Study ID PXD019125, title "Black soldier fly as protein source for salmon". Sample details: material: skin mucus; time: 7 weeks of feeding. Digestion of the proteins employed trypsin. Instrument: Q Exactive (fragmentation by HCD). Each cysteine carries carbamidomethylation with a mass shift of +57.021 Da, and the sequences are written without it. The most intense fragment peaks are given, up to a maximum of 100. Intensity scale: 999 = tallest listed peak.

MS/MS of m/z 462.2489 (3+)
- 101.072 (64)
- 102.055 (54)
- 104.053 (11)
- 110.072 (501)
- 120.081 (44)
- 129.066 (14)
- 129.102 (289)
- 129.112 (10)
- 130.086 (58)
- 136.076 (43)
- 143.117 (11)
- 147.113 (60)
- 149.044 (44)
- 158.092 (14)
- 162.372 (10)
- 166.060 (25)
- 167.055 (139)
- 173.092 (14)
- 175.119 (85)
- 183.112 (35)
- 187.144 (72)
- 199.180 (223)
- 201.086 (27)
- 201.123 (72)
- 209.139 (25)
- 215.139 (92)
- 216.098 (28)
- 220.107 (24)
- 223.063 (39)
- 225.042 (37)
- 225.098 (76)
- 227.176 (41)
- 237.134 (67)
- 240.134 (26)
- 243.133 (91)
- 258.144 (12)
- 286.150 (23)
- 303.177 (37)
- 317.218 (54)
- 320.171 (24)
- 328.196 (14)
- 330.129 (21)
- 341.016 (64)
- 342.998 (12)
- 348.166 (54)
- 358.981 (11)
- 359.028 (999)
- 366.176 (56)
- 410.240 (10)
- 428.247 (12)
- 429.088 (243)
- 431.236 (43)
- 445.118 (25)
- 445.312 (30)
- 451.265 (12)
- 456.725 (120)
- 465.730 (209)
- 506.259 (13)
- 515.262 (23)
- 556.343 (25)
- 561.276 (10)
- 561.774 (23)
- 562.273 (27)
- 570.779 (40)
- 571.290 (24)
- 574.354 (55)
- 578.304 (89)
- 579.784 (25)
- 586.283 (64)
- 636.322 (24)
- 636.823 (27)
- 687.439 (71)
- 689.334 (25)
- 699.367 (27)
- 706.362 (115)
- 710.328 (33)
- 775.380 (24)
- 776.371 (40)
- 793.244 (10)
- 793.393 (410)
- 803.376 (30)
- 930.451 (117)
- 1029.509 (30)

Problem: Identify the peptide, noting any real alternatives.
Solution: LLEVHSQFQQR (99%)

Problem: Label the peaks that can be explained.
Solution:
m/z 101.072: imm(Q)
m/z 102.055: imm(E)
m/z 110.072: imm(H)
m/z 120.081: imm(F)
m/z 129.112: imm(R)
m/z 158.092: y1-17
m/z 175.119: y1
m/z 199.180: a2
m/z 227.176: b2
m/z 286.150: y2-17
m/z 303.177: y2
m/z 348.166: int. EVH-18
m/z 366.176: int. EVH
m/z 431.236: y3
m/z 456.725: y7-18^2+
m/z 465.730: y7^2+
m/z 506.259: y8-18^2+
m/z 515.262: y8^2+
m/z 561.276: y4-17
m/z 570.779: y9-18^2+
m/z 578.304: y4
m/z 579.784: y9^2+
m/z 636.322: y10^2+
m/z 636.823: y10^2+ 13C
m/z 689.334: y5-17
m/z 706.362: y5
m/z 775.380: y6-18
m/z 776.371: y6-17
m/z 793.393: y6
m/z 930.451: y7
Probably co-isolated: GAKAEEILEKGLK (3+), giving b2 129.066, y1 147.113, y3 317.218, b4 328.196, y4 445.312, y5 574.354, b6 586.283, y6 687.439, b7 699.367